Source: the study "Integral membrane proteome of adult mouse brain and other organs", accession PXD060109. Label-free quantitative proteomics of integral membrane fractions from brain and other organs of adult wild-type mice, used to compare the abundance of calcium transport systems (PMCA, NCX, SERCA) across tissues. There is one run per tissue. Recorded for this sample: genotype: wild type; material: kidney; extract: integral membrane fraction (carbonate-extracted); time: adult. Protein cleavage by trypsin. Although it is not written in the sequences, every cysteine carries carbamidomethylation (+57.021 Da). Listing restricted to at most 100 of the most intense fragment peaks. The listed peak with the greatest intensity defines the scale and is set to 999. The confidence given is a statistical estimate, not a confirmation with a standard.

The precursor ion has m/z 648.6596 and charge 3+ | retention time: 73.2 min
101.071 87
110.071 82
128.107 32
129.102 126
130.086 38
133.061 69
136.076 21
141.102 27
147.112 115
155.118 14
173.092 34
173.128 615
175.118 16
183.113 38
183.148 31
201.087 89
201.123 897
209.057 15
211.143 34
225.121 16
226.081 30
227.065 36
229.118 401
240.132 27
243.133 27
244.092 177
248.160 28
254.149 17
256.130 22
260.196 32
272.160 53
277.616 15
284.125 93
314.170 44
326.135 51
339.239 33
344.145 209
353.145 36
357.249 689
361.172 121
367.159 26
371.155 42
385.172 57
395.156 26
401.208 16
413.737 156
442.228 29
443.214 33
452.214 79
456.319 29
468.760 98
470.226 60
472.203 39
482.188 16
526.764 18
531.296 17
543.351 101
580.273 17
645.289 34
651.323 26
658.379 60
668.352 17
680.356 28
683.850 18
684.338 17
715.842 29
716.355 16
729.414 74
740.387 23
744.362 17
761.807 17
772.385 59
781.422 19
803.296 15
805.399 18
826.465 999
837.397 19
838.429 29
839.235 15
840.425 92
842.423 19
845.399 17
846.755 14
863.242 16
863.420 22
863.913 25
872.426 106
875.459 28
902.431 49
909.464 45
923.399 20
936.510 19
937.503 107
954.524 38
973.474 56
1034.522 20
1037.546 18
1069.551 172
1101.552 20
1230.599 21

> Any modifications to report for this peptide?
Yes, the peptide has oxidation on M15.

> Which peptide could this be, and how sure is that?
TVAELEAEKAGTVSM(+15.99)YTK
Match probability: 0.99

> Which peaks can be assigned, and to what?
| m/z | ion |
|---|---|
| 129.102 | y1-H2O |
| 130.086 | y1-NH3 |
| 136.076 | immonium Y |
| 147.112 | y1 |
| 173.128 | a2 |
| 183.113 | b2-H2O |
| 201.123 | b2 |
| 248.160 | y2 |
| 254.149 | b3-H2O |
| 272.160 | b3 |
| 314.170 | internal-AEL |
| 401.208 | b4 |
| 443.214 | internal-AELE |
| 645.289 | y5 |
| 651.323 | y12²⁺ |
| 680.356 | y6-CH4SO |
| 715.842 | y13²⁺ |
| 740.387 | y14-CH4SO²⁺ |
| 744.362 | y6 |
| 772.385 | y14²⁺ |
| 838.429 | y8-CH4SO |
| 840.425 | y16-CH4SO²⁺ |
| 845.399 | y7 |
| 863.420 | y16-H2O²⁺ |
| 863.913 | y16-NH3²⁺ |
| 872.426 | y16²⁺ |
| 902.431 | y8 |
| 909.464 | y9-CH4SO |
| 973.474 | y9 |
| 1101.552 | y10 |
| 1230.599 | y11 |
Further peaks fit a co-eluting peptide: DLDQPADSVPLK, charge 2, m/z 649.34; its peaks: b2 229.118, y2 260.196, b3 344.145, y3 357.249, y4 456.319, b4 472.203, y5 543.351, y6 658.379, y7 729.414, y8 826.465, y9 954.524, y10 1069.551